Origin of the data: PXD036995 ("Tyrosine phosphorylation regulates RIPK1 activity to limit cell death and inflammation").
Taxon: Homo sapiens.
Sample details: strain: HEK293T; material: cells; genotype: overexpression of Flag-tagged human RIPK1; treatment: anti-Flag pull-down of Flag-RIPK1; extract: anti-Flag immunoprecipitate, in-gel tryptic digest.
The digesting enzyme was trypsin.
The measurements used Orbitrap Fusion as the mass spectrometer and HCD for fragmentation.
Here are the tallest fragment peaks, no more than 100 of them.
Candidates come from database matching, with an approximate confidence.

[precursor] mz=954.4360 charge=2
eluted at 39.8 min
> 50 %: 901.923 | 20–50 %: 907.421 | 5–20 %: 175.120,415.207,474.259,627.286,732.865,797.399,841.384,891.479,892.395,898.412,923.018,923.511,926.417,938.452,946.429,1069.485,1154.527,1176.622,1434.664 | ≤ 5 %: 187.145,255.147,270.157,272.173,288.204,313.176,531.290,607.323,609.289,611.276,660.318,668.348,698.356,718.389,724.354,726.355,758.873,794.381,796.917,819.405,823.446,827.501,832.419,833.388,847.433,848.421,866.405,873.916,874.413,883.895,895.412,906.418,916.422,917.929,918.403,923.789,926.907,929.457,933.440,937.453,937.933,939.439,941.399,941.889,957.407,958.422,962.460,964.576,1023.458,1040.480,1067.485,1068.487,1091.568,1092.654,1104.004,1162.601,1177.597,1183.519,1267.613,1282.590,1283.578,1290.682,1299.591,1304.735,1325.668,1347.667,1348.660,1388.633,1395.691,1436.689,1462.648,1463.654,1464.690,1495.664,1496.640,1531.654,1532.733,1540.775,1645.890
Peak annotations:
ion	m/z
y1	175.120
y2	272.173
y4	609.289
y8	1067.485
b4	415.207
b6	627.286
b7	726.355
b8	841.384
b10	1069.485
b12	1299.591
b13	1462.648
y2-NH3	255.147
a7	698.356
b13 iso1	1463.654
Candidates, best first:
- SGNRPDVDDITEYC(pam)PR (prob. 75%)
- something unlisted (prob. 25%)
Measured neutral mass: 1906.857 Da